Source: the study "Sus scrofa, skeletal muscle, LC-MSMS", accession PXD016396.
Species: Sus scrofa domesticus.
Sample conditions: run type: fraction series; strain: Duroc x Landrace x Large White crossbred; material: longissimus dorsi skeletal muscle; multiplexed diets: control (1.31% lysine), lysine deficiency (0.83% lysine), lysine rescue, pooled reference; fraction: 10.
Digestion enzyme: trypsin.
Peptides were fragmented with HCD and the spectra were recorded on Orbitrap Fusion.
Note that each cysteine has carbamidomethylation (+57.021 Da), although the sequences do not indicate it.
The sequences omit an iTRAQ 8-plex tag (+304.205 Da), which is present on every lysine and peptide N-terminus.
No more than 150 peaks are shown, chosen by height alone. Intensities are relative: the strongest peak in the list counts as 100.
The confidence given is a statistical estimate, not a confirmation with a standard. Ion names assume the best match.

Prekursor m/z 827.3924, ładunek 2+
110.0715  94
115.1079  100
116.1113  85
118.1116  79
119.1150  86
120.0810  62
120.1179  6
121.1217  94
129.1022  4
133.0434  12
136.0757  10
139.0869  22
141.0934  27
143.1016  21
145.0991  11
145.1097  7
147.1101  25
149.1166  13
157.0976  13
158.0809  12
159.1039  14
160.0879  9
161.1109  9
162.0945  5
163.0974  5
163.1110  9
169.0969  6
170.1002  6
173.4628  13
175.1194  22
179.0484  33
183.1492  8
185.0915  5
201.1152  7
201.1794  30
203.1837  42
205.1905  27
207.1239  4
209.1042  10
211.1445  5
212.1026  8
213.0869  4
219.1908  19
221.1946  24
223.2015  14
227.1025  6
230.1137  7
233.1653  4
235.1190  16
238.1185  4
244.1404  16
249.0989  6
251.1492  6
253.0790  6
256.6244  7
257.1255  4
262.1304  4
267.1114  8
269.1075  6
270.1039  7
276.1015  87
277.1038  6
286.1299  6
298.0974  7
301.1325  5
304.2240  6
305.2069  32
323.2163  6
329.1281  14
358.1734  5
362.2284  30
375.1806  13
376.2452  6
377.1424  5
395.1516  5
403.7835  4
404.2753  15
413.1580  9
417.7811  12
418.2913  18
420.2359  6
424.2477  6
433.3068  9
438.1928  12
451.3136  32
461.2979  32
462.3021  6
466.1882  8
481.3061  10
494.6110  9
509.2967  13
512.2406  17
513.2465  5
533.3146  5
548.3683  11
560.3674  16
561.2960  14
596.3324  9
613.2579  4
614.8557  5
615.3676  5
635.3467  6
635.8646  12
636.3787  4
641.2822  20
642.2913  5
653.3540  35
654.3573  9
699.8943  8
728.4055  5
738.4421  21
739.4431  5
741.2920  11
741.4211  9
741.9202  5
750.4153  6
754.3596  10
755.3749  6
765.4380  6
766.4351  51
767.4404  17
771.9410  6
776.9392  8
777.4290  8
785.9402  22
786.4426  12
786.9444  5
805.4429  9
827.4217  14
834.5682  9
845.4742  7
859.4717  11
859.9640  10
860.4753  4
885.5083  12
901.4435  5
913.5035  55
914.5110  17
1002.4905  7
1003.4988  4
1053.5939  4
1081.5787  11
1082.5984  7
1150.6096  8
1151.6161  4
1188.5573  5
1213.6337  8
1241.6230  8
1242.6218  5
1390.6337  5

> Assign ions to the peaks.
179.0484: y1 +C | 276.1015: y2 +P | 413.1580: y3 +H | 741.2920: y6 +PAC | 362.2284: b1 +G | 509.2967: b2 +F | 596.3324: b3 +S | 653.3540: b4 +G | 766.4351: b5 +I | 913.5035: b6 +F | 1081.5787: b8 +PA | 1241.6230: b9 +C | 635.3467: b4-H2O | 481.3061: a2 | 738.4421: a5 | 885.5083: a6 | 1053.5939: a8 | 1213.6337: a9 | 329.1281: int(PAC) | 110.0715: imm. H | 133.0434: imm. C(cam) | 115.1079: reporter ion | 116.1113: reporter ion | 118.1116: reporter ion | 119.1150: reporter ion | 120.1179: reporter ion | 121.1217: reporter ion | 277.1038: y2 M+1 | 654.3573: b4 M+1 | 739.4431: a5 M+1 | 767.4404: b5 M+1 | 914.5110: b6 M+1 | 1242.6218: b9 M+1

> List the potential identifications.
{"GFSGIFPACHPC": "99%"}

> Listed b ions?
b1, b2, b3, b4, b5, b6, b8 and b9.

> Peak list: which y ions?
y1, y2, y3 and y6.

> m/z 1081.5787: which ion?
mz=1081.5787; ion=b8; description=the first 8 residues (GFSGIFPA), charge 1+

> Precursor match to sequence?
The error is -2.6 ppm, given a calculated m/z of 827.3946.